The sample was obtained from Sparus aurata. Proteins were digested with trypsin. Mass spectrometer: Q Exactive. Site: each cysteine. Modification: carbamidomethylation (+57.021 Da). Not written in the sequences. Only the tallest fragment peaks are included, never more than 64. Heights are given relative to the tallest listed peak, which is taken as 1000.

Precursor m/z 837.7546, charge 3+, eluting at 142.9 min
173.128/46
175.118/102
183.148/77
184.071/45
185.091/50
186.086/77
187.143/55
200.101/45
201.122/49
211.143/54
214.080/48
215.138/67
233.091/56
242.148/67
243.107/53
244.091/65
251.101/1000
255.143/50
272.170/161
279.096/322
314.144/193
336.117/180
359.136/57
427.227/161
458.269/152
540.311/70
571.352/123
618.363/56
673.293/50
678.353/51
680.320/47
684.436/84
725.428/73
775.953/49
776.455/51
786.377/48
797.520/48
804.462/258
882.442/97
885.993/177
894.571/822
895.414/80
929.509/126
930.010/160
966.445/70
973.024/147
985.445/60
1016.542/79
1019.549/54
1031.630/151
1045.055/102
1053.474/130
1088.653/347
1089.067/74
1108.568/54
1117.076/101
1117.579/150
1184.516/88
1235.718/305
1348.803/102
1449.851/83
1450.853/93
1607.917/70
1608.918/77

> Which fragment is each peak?
internal LS-CO = 173.128, y1 = 175.118, internal PL-CO = 183.148, internal TL-CO = 187.143, internal LS = 201.122, internal PL = 211.143, internal TL = 215.138, a2 = 251.101, y2-NH3 = 255.143, y2 = 272.170, b2 = 279.096, b3 = 336.117, y4 = 458.269, y5 = 571.352, y11^2 = 618.363, y6 = 684.436, y13^2 = 725.428, y14^2 = 775.953, y14^2 iso1 = 776.455, y7 = 797.520, y15^2 = 804.462, y16^2 = 885.993, y8 = 894.571, y17^2 = 929.509, y17^2 iso1 = 930.010, y18^2 = 973.024, y19^2 = 1016.542, y9 = 1031.630, y20^2 = 1045.055, y10 = 1088.653, y22-NH3^2 = 1108.568, y22^2 = 1117.076, y22^2 iso1 = 1117.579, y11 = 1235.718, y12 = 1348.803, y13 = 1449.851, y13 iso1 = 1450.853, y15 = 1607.917, y15 iso1 = 1608.918

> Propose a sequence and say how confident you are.
DYGSGSSSYGTTLFGHPLLLSVPR 0.99

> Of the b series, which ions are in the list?
b2 and b3.